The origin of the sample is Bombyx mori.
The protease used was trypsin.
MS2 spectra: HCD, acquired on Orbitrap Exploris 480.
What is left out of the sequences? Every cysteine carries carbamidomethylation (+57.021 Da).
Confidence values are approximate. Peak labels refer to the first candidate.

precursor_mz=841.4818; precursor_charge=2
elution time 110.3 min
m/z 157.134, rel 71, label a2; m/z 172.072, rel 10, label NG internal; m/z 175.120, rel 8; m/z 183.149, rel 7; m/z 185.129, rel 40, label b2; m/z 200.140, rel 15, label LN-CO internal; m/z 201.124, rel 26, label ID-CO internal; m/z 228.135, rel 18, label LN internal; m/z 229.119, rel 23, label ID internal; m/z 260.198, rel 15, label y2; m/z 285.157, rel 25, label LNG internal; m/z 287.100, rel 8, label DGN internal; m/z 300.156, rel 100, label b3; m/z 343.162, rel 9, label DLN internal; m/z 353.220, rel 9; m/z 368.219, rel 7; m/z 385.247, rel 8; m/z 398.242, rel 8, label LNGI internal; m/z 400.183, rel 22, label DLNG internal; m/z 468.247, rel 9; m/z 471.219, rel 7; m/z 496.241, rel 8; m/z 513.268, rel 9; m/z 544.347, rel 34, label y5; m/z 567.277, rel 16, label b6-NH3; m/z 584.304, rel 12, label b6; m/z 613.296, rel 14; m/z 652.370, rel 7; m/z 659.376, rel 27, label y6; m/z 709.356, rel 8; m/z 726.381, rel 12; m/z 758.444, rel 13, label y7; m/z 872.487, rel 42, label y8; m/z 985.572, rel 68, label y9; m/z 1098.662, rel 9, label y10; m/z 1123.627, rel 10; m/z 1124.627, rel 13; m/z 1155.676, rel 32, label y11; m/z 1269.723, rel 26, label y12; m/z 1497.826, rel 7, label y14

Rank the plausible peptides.
AIDLNGIINVDGNILK (confidence 0.99)

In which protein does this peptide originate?
Eukaryotic translation initiation factor 4H (733087, Q0ZB75), residues 93 to 108.

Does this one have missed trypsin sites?
Missed sites: 0.

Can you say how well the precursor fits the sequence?
A theoretical m/z of 841.4778 puts the error at +4.8 ppm.

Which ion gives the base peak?
You are looking at b3 at m/z 300.156, which corresponds to the first 3 residues (AID), charge 1+.